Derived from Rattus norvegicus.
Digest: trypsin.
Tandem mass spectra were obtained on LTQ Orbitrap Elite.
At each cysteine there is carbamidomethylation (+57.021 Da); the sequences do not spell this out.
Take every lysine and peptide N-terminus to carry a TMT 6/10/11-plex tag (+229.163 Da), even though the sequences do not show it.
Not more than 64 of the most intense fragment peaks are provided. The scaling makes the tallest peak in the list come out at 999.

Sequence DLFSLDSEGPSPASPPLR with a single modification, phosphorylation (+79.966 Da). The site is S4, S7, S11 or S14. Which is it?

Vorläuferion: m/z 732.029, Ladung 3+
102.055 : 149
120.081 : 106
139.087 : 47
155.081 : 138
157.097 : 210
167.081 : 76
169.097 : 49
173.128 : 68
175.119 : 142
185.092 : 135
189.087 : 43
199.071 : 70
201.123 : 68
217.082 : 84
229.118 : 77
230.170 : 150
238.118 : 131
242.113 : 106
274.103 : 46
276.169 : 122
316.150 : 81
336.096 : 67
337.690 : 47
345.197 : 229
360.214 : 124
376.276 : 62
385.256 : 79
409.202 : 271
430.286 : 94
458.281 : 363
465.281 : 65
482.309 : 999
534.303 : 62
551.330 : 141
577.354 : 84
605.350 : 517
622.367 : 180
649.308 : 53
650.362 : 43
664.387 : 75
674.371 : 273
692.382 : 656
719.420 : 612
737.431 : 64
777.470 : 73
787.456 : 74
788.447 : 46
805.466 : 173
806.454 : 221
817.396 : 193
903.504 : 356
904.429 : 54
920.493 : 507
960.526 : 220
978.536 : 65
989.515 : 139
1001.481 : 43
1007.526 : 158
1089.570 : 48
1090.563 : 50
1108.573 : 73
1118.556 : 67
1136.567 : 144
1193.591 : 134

Ion evidence (y7^2 at 409.202, y5 at 649.308 and y7 at 817.396) fits S14, not S11. Putting the modification on S14 matches y7^2 at 409.202, y7 at 817.396 and b7 at 1007.526; putting it on S7 does not. y7^2 at 409.202, b4 at 692.382 and b6 at 920.493 can be explained by S14 but not by S4. The modification is placed on S14, which gives DLFSLDSEGPSPAS(ph)PPLR.

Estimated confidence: 99%
Peaks accounted for: immonium E 102.06, immonium F 120.08, int GP 155.08, int PS-28 157.10, int PS-18 167.08, int PA 169.10, int SL-28 173.13, y1 175.12, int PS 185.09, int SE-28 189.09, int SE-18 199.07, int SL 201.12, int SE 217.08, int LD 229.12, tag ion 230.17, int GPS 242.11, int SEG 274.10, y5-98^2 276.17, y5-18^2 316.15, int PAS(ph) 336.10, b1 345.20, y7-98^2 360.21, y3 385.26, y7^2 409.20, a2 430.29, b2 458.28, y4-17 465.28, y4 482.31, y5-98 551.33, a3 577.35, b3 605.35, y6-98 622.37, y5 649.31, a4 664.39, b4-18 674.37, b4 692.38, y7-98 719.42, a5 777.47, b5-18 787.46, b5 805.47, y8-98 806.45, y7 817.40, y9-98 903.50, y8 904.43, b6 920.49, y10-98 960.53, b7-18 989.52, y9 1001.48, b7 1007.53, y11-98 1089.57, a8 1108.57, b8-18 1118.56, b8 1136.57, b9 1193.59